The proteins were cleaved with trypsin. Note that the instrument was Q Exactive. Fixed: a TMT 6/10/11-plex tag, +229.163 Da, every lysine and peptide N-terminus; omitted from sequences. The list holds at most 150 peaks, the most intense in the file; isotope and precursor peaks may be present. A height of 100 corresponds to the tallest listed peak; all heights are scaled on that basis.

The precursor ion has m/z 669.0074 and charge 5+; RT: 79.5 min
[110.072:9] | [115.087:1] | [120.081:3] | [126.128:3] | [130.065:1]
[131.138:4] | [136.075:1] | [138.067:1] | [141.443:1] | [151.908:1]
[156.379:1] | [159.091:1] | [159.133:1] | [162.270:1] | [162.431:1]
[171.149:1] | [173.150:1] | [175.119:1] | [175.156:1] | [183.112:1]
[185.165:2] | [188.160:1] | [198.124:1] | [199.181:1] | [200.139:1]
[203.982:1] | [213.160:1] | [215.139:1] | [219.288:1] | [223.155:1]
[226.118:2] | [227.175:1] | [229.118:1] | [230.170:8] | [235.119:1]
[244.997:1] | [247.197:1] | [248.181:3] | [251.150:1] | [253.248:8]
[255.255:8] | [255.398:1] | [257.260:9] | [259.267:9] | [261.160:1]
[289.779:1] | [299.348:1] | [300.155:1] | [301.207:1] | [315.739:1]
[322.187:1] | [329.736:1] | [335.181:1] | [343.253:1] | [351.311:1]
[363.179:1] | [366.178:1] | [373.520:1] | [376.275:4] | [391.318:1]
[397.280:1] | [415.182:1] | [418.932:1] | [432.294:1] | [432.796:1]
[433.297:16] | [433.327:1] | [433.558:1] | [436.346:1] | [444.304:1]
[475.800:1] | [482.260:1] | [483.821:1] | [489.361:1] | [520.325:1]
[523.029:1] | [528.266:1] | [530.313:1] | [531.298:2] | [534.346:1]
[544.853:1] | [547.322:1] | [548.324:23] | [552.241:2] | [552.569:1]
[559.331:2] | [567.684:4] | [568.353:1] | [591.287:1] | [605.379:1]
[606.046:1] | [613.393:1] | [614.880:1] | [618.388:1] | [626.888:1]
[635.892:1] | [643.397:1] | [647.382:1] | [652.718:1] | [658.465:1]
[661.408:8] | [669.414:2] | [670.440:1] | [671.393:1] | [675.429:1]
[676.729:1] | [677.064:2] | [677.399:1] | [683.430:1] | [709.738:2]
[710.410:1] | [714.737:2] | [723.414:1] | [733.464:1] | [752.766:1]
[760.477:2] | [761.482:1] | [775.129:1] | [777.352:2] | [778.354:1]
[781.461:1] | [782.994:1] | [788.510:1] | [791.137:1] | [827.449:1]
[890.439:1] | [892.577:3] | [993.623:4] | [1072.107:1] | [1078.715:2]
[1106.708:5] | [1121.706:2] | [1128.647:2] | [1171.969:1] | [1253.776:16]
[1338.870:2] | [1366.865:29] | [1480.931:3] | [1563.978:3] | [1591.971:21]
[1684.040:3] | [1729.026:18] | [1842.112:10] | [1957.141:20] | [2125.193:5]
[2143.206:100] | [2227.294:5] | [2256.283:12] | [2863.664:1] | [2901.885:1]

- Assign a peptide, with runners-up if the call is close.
  AKPHTIFLPQHIDADLILVVLN[Deamidated]GK
Confidence: very strong, 99%
Lower-ranked matches: none close

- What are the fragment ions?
  y1 (376.28) | y2 (433.30) | y3 (548.32) | y4 (661.41) | y5 (760.48) | b1 (301.21) | b2 (658.47) | b2^2 (329.74) | b4 (892.58) | b5 (993.62) | b6 (1106.71) | b7 (1253.78) | b8 (1366.87) | b10 (1591.97) | b11 (1729.03) | b12 (1842.11) | b13 (1957.14) | b14^3 (676.73) | b15 (2143.21) | b15^2 (1072.11) | b16 (2256.28) | b16^2 (1128.65) | b16^3 (752.77) | y3-H2O (530.31) | y3-NH3 (531.30) | y4-H2O (643.40) | b6-H2O^2 (544.85) | b7-H2O^2 (618.39) | b15-H2O (2125.19) | a6 (1078.72) | a8 (1338.87) | a10 (1563.98) | int. LV-CO (185.17) | int. PQ-CO (198.12) | int. LI-CO (199.18) | int. LV (213.16) | int. TI (215.14) | int. HI-CO (223.16) | int. PQ (226.12) | int. LI (227.18) | int. ID (229.12) | int. PH (235.12) | int. HI (251.15) | int. IF (261.16) | int. IDA (300.16) | int. PQH (363.18) | int. HID (366.18) | int. IDAD (415.18) | int. PQHID (591.29) | immonium H (110.07) | immonium F (120.08) | cleaved tag (230.17) | reporter ion (126.13) | reporter ion (131.14) | y5+i (761.48)

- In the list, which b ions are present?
  b1, b2, b4, b5, b6, b7, b8, b10, b11, b12, b13, b14, b15 and b16.

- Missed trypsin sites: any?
  None present.